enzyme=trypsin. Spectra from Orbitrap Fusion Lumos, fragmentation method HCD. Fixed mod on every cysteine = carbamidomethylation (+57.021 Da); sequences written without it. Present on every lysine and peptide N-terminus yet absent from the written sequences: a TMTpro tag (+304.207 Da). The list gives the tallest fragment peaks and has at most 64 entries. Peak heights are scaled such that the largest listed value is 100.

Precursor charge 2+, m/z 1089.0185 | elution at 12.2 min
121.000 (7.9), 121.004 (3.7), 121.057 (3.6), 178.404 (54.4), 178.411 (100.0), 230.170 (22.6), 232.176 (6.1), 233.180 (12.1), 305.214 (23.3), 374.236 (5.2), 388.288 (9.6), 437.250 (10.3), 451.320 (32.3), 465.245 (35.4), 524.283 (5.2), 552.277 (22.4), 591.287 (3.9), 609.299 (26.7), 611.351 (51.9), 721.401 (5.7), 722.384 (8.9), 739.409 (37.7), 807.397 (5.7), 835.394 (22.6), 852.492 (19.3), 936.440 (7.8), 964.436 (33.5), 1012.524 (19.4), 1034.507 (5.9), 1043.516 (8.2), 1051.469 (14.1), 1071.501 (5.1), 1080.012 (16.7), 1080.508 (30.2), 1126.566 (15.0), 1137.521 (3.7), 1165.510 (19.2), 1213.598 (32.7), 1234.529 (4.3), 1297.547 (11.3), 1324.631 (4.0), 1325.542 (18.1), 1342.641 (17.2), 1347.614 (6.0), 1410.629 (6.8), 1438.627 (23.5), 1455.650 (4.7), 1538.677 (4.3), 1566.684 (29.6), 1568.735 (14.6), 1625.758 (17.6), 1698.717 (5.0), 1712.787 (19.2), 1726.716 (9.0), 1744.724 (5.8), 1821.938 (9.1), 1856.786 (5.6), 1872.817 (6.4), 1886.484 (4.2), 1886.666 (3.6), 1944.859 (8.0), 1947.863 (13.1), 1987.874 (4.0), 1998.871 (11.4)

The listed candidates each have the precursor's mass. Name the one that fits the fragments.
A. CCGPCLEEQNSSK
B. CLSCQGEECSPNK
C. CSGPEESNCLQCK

CSGPEESNCLQCK (C).

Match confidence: very strong
Fragment assignments: 305.214: cleaved tag | 437.250: a1 | 451.320: y1 | 465.245: b1 | 524.283: a2 | 552.277: b2 | 591.287: b3-H2O | 609.299: b3 | 611.351: y2 | 721.401: y3-H2O | 722.384: y3-NH3 | 739.409: y3 | 807.397: a5 | 835.394: b5 | 852.492: y4 | 936.440: a6 | 964.436: b6 | 1012.524: y5 | 1051.469: b7 | 1080.012: p-H2O 2+ | 1080.508: p-NH3 2+ | 1126.566: y6 | 1137.521: a8 | 1165.510: b8 | 1213.598: y7 | 1297.547: a9 | 1324.631: y8-H2O | 1325.542: b9 | 1342.641: y8 | 1410.629: a10 | 1438.627: b10 | 1566.684: b11 | 1568.735: y10 | 1625.758: y11 | 1698.717: a12 | 1712.787: y12 | 1726.716: b12